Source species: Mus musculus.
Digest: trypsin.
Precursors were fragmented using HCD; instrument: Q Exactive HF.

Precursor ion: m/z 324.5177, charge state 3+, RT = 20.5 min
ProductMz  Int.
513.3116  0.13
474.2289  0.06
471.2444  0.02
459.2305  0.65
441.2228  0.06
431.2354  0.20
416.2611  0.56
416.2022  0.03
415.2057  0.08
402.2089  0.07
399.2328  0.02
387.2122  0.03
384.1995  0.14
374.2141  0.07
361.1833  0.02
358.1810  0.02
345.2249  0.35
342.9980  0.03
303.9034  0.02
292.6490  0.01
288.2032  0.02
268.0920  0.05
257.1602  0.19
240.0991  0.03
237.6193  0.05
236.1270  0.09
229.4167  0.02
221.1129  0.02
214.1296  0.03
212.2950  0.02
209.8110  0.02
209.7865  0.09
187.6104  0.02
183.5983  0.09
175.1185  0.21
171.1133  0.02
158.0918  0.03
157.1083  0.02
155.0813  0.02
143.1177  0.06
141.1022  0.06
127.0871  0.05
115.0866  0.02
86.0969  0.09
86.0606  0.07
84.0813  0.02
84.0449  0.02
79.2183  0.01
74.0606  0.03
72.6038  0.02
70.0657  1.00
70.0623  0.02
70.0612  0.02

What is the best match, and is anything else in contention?
RGSTGPAGIR, high

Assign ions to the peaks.
70.0657 is P immonium, 459.2305 is b5, 416.2611 is y4, 345.2249 is y3, 175.1185 is y1, 431.2354 is a5, 257.1602 is y5 2+, 384.1995 is b4-H2O, 513.3116 is y5, 86.0969 is L/I immonium, 402.2089 is b4, 374.2141 is a4, 441.2228 is b5-H2O, 143.1177 is internal-GI-CO, 127.0871 is internal-GP-CO, 158.0918 is y1-NH3, 74.0606 is T immonium, 214.1296 is b2, 155.0813 is internal-GP, 171.1133 is internal-GI, 399.2328 is y4-NH3, 288.2032 is y2, 221.1129 is b5-H2O 2+, 157.1083 is y1-H2O